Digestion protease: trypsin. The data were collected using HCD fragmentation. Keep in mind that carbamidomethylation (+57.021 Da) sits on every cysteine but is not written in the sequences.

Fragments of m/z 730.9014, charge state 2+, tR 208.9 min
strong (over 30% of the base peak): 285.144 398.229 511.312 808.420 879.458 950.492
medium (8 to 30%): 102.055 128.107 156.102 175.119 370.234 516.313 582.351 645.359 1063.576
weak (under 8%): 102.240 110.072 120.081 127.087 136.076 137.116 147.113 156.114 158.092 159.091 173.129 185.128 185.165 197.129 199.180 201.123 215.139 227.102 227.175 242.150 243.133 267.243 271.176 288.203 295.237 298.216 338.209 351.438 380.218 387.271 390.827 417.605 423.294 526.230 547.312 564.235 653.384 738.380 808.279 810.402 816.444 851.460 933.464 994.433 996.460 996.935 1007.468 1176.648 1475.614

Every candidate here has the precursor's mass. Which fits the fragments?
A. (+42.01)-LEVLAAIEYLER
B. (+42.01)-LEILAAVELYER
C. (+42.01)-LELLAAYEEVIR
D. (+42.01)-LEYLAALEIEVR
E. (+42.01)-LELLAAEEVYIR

(+42.01)-LELLAAYEEVIR (C). How many b and y ions does each candidate match? 4 for A, 12 for B, 16 for C, 7 for D and 13 for E.

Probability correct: 99%
Peak annotations: 102.055 is imm E | 128.107 is a1 | 136.076 is imm Y | 156.102 is b1 | 158.092 is y1-NH3 | 175.119 is y1 | 185.128 is int(LA) | 199.180 is int(LL-CO) | 215.139 is int(EL-CO) | 227.175 is int(LL) | 243.133 is int(EL) | 271.176 is y2-NH3 | 285.144 is b2 | 288.203 is y2 | 370.234 is a3 | 380.218 is b3-H2O | 387.271 is y3 | 398.229 is b3 | 511.312 is b4 | 516.313 is y4 | 582.351 is b5 | 645.359 is y5 | 653.384 is b6 | 808.420 is y6 | 816.444 is b7 | 879.458 is y7 | 933.464 is y8-NH3 | 950.492 is y8 | 1063.576 is y9